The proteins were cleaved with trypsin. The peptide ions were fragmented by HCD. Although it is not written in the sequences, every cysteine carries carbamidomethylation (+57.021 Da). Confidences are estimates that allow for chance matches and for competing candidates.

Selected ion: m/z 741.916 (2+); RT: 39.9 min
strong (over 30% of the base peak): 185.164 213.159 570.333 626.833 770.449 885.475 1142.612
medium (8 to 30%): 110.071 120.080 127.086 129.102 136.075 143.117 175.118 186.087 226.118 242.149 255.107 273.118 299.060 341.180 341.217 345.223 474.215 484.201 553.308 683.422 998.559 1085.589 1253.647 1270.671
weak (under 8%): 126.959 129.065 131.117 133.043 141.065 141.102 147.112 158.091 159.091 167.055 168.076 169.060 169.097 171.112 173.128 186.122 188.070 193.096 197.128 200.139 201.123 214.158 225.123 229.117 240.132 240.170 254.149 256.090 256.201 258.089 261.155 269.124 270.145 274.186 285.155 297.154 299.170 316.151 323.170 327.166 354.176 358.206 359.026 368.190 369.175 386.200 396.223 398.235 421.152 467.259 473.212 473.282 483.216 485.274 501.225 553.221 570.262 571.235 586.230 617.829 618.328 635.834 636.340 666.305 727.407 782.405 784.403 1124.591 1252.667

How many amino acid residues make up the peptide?
14 residues.

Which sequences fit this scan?
VIQGSLDSLPQAVR
Confidence: very strong, 99%

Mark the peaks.
* 143.117 = int(AV-CO)
* 158.091 = y1-NH3
* 171.112 = int(AV)
* 173.128 = int(SL-CO)
* 175.118 = y1
* 185.164 = a2
* 186.087 = int(QG)
* 201.123 = int(SL)
* 213.159 = b2
* 226.118 = int(PQ)
* 229.117 = int(LD)
* 242.149 = int(IQ)
* 255.107 = int(QGS-H2O)
* 273.118 = int(QGS)
* 274.186 = y2
* 297.154 = int(PQA)
* 299.170 = int(IQG)
* 316.151 = int(SLD)
* 341.217 = b3
* 345.223 = y3
* 386.200 = int(IQGS)
* 396.223 = int(PQAV)
* 398.235 = b4
* 467.259 = b5-H2O
* 473.282 = y4
* 485.274 = b5
* 553.308 = y5-NH3
* 570.333 = y5
* 626.833 = y12-H2O^2
* 635.834 = y12^2
* 636.340 = y12^2 13C
* 683.422 = y6
* 770.449 = y7
* 782.405 = b8-H2O
* 885.475 = y8
* 998.559 = y9
* 1085.589 = y10
* 1124.591 = y11-H2O
* 1142.612 = y11
* 1252.667 = y12-H2O
* 1253.647 = y12-NH3
* 1270.671 = y12